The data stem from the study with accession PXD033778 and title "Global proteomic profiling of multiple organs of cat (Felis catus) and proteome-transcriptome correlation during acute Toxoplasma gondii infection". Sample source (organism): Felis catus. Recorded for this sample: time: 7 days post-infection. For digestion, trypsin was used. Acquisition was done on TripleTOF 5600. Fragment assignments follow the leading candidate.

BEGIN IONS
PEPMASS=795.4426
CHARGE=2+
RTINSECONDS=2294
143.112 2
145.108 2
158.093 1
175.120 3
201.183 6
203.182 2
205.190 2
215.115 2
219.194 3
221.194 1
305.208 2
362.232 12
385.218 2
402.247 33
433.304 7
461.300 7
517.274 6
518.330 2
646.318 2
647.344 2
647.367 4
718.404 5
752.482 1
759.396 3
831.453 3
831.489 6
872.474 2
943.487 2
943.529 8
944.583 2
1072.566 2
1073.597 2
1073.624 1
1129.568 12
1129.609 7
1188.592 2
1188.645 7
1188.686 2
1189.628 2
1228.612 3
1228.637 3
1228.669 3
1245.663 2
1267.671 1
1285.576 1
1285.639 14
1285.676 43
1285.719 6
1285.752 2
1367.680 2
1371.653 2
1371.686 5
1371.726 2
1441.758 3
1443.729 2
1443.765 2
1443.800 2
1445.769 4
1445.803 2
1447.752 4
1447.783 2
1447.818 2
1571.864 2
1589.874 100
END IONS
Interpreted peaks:
m/z 158.093: y1-NH3
m/z 175.120: y1
m/z 215.115: y2-NH3
m/z 362.232: b1
m/z 385.218: y4-NH3
m/z 402.247: y4
m/z 433.304: a2
m/z 461.300: b2
m/z 517.274: y5
m/z 518.330: b3
m/z 646.318: y6
m/z 647.367: b4
m/z 718.404: b5
m/z 759.396: y7
m/z 831.489: b6
m/z 872.474: y8
m/z 943.529: y9
m/z 944.583: b7
m/z 1072.566: y10
m/z 1073.624: b8
m/z 1129.568: y11
m/z 1188.645: b9
m/z 1228.669: y12
m/z 1245.663: b10
m/z 1589.874: precursor
Hits:
* (+304.21)-GVGEALLEDGLGR (firm, 99%)
Formula: C61[13C]7H116N19[15N]O23 | Calculated mass: 1588.8727 Da | Precursor mass error: -1.3 ppm | Backbone bonds with an ion: 11 of 12 | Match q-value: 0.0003 | Source protein: Lysosomal alpha-mannosidase (MAN2B1, O46432) | Organism: Felis catus | Order taken from the database: L11-G12